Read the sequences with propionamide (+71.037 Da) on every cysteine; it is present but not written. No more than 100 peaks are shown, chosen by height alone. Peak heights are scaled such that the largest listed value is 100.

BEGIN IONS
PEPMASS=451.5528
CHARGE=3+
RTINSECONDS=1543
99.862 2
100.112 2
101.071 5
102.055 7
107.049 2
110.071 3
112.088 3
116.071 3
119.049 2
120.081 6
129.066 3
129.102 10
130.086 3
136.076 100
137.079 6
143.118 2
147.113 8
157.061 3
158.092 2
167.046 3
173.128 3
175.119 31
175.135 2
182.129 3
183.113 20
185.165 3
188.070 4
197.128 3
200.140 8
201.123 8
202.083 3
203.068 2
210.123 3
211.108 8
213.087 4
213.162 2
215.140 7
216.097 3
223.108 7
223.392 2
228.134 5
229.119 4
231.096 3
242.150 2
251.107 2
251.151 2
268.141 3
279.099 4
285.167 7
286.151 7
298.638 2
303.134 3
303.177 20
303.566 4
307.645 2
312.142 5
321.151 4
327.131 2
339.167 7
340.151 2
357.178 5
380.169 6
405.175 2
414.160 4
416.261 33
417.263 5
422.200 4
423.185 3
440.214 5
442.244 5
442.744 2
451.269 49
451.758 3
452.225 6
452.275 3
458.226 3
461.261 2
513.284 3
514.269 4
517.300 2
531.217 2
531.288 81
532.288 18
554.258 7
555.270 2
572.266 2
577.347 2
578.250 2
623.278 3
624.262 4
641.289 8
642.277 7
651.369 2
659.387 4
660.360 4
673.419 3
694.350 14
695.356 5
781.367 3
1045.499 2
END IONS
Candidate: QVETNSYDIQR
Certainty: very strong, 99%
Modifications: none
Theoretical neutral mass: 1351.6368 Da
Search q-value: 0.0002
Protein match: Villin-1 (VIL1, Q3SZP7)
Fragment ions:
136.08,imm(Y)
531.29,y4
416.26,y3
175.12,y1
303.18,y2
532.29,y4 isotope
694.35,y5
641.29,b6-H2O
200.14,a2
201.12,int(VE-CO)
211.11,b2-NH3
642.28,b6-NH3
554.26,b5-H2O
339.17,b3-H2O
102.06,imm(E)
285.17,y2-H2O
286.15,y2-NH3
137.08,imm(Y) isotope
228.13,b2
417.26,y3 isotope
440.21,b4-H2O
101.07,a1
357.18,b3
695.36,y5 isotope
229.12,int(VE)
213.09,int(ET-H2O)
279.10,int(YD)
216.10,int(TN)
202.08,int(NS)
210.12,b2-H2O
112.09,imm(R-NH3)
231.10,int(ET)
458.23,b4
158.09,y1-NH3
242.15,int(IQ)
340.15,b3-NH3
572.27,b5

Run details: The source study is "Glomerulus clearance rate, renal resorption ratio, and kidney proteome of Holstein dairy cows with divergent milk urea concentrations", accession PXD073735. The analysed material came from Bos taurus. The sample: strain: German Holstein; material: kidney cortex and medulla; medium: total mixed ration, 15% crude protein. Digest: trypsin. The instrument used was Q Exactive HF.